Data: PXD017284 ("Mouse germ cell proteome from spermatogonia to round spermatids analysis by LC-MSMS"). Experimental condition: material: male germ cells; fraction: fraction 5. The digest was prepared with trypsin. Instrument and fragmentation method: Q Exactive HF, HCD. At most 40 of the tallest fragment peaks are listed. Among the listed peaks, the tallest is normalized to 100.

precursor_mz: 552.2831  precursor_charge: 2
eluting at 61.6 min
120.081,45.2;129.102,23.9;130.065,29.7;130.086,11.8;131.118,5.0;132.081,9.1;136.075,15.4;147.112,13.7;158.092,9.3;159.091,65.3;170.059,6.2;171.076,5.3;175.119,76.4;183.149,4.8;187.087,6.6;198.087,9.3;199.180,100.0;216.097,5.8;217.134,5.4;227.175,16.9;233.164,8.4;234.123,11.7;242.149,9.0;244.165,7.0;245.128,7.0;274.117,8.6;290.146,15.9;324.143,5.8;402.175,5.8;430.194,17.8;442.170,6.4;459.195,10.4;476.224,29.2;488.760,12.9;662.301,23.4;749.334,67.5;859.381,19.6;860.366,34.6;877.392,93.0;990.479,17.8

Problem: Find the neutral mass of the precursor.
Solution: Subtract 1.00728 from the m/z and multiply the result by 2: 1102.552 Da.

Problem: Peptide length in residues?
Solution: Residues: 8.

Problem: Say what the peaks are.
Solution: {"y1": 175.12, "y2": 290.15, "y3": 476.22, "y4": 662.30, "y5": 749.33, "y6": 877.39, "y7": 990.48, "b2": 227.18, "y1-NH3": 158.09, "y3-NH3": 459.20, "y6-H2O": 859.38, "y6-NH3": 860.37, "y6-H2O^2+": 430.19, "a2": 199.18, "internal-QS-H2O": 198.09, "internal-QS": 216.10, "internal-IQ": 242.15, "internal-SW": 274.12, "internal-QSW": 402.18, "Imm-W": 159.09}

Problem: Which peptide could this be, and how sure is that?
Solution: IIQSWWDR
ID confidence: confident, 99%

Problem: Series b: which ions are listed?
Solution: b2.

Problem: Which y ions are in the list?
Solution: y1, y2, y3, y4, y5, y6 and y7.